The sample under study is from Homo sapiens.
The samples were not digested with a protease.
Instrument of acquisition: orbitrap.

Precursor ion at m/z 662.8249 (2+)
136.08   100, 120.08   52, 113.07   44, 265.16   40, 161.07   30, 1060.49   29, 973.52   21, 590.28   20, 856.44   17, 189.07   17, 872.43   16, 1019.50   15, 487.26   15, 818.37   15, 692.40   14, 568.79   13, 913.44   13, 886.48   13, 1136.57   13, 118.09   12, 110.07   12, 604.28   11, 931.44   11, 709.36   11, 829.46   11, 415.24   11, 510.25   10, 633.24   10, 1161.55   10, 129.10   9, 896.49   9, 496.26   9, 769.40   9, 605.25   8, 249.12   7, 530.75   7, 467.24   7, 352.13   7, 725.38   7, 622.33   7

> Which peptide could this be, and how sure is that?
GMYSGHGKLEFV
Conf.: 0.99
Other contenders: none close

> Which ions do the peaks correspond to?
110.07 is immonium H; 118.09 is y1+; 120.08 is immonium F; 136.08 is immonium Y; 161.07 is a2+; 189.07 is b2+; 265.16 is y2+; 352.13 is b3+; 415.24 is y7++; 487.26 is y9++; 530.75 is b10++; 568.79 is y10++; 604.28 is b11++; 605.25 is a6+; 633.24 is b6+; 692.40 is y6+; 818.37 is b8+; 829.46 is y7+; 886.48 is y8+; 913.44 is b9-H2O+; 931.44 is b9+; 973.52 is y9+; 1060.49 is b10+; 1136.57 is y10+